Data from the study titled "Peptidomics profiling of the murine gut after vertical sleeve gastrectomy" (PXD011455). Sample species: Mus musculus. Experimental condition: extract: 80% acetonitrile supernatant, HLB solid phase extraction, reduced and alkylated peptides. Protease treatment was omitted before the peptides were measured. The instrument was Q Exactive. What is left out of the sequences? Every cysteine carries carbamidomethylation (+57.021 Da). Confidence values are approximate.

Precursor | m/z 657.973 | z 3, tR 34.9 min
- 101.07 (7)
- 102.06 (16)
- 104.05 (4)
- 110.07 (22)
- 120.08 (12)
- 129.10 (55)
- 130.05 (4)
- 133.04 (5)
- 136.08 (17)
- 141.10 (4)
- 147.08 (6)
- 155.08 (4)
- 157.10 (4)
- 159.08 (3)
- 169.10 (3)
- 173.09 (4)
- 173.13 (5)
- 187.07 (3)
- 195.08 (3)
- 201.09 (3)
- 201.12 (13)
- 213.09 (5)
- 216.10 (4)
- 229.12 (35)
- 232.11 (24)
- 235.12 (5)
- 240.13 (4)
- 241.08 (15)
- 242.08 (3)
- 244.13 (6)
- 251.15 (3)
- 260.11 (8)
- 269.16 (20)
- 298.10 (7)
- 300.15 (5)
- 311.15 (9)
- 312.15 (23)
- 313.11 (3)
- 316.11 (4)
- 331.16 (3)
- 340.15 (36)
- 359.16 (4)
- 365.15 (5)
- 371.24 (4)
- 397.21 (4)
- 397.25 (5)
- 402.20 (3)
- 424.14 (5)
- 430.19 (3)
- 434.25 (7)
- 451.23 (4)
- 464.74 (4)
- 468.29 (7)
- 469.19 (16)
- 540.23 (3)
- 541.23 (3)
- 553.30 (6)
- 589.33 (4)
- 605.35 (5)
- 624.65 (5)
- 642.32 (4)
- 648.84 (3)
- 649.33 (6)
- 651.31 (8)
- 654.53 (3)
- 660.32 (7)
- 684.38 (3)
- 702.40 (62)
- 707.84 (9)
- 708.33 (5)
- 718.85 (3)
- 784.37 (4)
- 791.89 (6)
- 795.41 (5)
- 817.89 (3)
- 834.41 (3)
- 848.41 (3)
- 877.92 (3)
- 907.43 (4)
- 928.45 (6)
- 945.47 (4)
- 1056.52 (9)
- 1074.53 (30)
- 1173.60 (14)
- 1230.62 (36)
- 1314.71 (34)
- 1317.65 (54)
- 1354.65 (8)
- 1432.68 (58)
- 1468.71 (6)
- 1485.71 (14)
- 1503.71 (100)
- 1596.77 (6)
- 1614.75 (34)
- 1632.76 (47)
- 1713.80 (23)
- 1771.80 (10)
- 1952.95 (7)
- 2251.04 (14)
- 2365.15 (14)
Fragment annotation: y2+ +HL = 269.16; y3+ +K = 397.25; y4+ +A = 468.29; y5+ +H = 605.35; y6+ +P = 702.40; y9+ +EQD = 1074.53; y10+ +V = 1173.60; y11+ +G = 1230.62; y12+ +S = 1317.65; y13+ +D = 1432.68; y14+ +A = 1503.71; y15+ +E = 1632.76; b2+ +[Gln->pyro-Glu]-QE = 241.08; b3+ +V = 340.15; b4+ +E = 469.19; b5+ +A = 540.23; y2-H2O+ = 251.15; y8-NH3+ = 928.45; y8-NH3++ = 464.74; y9-H2O+ = 1056.52; y13-H2O++ = 707.84; y13-NH3++ = 708.33; y14-H2O+ = 1485.71; y15-H2O+ = 1614.75; y16-H2O+ = 1713.80; a2+ = 213.09; a3+ = 312.15; int. GV-CO = 129.10; int. GV = 157.10; int. AD-CO = 159.08; int. EA-CO = 173.09; int. AD = 187.07; int. EA = 201.09; int. EV-CO = 201.12; int. EV = 229.12; int. SGV = 244.13; int. EAD-H2O = 298.10; int. VEA = 300.15; int. EAD = 316.11; int. DSGV = 359.16; int. PHAK = 434.25; imm(Q) = 101.07; imm(E) = 102.06; imm(H) = 110.07
Putative peptide: [Gln->pyro-Glu]-QEVEADSGVEQDPHAKHL (confidence 99%)
Elemental formula: C83H126N24O32
Bond coverage: 13 of 17
Protein's organism: Mus musculus
Stretches of unproven order: Q1-E2, E10-D12, H17-L18